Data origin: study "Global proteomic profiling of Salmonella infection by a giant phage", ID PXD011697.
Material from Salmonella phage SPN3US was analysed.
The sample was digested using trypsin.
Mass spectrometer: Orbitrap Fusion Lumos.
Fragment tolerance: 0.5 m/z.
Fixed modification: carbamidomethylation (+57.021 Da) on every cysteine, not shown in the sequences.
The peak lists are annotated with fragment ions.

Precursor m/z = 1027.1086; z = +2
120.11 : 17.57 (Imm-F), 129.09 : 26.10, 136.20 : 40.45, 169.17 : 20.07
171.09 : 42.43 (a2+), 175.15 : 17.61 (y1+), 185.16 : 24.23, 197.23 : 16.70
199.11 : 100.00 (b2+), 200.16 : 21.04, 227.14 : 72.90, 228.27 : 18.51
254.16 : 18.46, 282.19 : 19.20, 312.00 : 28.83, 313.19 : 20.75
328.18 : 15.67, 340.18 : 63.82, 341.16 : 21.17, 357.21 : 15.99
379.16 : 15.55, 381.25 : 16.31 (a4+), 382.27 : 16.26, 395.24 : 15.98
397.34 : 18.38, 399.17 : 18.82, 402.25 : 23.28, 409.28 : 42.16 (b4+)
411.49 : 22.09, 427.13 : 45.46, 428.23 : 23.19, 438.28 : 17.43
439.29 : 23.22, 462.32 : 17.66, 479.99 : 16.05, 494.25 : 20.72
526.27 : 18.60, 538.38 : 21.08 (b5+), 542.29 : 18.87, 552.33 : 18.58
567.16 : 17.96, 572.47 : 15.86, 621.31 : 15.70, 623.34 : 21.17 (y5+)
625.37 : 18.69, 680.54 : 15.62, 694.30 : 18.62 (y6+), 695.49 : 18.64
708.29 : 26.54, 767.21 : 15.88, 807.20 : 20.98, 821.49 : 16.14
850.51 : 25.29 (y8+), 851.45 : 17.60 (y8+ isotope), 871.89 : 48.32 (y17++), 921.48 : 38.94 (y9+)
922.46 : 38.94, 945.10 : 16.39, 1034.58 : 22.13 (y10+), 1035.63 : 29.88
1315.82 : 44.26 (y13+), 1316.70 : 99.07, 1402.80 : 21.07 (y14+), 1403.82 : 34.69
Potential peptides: {"VVLPELSPALIAGVALSFTR": 0.99}
Theoretical neutral mass: 2052.1983 Da | Mass error: +2.1 ppm | Intensity explained: 30% | Backbone bonds with an ion: 12 of 19 | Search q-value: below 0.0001 | Neutral mass: 2052.203 Da